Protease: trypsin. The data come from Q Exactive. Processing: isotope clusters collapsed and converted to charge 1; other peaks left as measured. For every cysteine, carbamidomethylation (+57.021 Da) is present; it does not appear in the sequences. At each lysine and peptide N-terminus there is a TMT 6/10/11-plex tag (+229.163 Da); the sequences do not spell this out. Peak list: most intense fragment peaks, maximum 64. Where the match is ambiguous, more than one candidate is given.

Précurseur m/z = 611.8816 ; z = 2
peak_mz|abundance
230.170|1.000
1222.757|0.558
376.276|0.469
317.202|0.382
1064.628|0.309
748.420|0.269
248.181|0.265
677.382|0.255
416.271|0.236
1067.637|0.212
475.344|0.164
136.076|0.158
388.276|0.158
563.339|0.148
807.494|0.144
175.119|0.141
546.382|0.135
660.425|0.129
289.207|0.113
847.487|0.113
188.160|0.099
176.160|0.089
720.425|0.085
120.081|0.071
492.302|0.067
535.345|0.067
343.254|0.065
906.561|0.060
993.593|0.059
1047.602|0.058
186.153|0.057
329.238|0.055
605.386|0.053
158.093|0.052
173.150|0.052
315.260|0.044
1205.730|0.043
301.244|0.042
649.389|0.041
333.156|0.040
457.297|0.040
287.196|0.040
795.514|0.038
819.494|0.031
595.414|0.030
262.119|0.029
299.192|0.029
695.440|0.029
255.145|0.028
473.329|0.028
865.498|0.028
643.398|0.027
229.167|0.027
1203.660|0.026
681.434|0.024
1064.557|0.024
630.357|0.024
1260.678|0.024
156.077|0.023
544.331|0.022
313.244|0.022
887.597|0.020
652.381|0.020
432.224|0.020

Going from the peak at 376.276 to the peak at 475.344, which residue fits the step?
The gap comes to 99.068. The residue that fits is valine (V), residue mass 99.068.

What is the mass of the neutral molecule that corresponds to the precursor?
Neutral mass: 1221.749 Da; formula: (m/z − 1.00728) × 2.

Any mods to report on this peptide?
Nope.

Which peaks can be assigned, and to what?
376.276 [y1]; 475.344 [y2]; 546.382 [y3]; 660.425 [y4]; 807.494 [y5]; 906.561 [y6]; 317.202 [b1]; 416.271 [b2]; 563.339 [b3]; 677.382 [b4]; 748.420 [b5]; 847.487 [b6]; 643.398 [y4-NH3]; 289.207 [a1]; 388.276 [a2]; 535.345 [a3]; 649.389 [a4]; 720.425 [a5]; 819.494 [a6]; 1222.757 [precursor]; 262.119 [internal FN]; 333.156 [internal FNA]; 432.224 [internal VFNA]; 120.081 [F immonium]; 230.170 [whole tag]

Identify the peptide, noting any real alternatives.
1. SVFNAVK (confidence 0.99)

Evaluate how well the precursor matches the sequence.
Expected m/z 611.8816; deviation 0.0 ppm.

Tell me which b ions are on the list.
b1, b2, b3, b4, b5 and b6.

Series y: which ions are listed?
y1, y2, y3, y4, y5 and y6.

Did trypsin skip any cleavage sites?
None.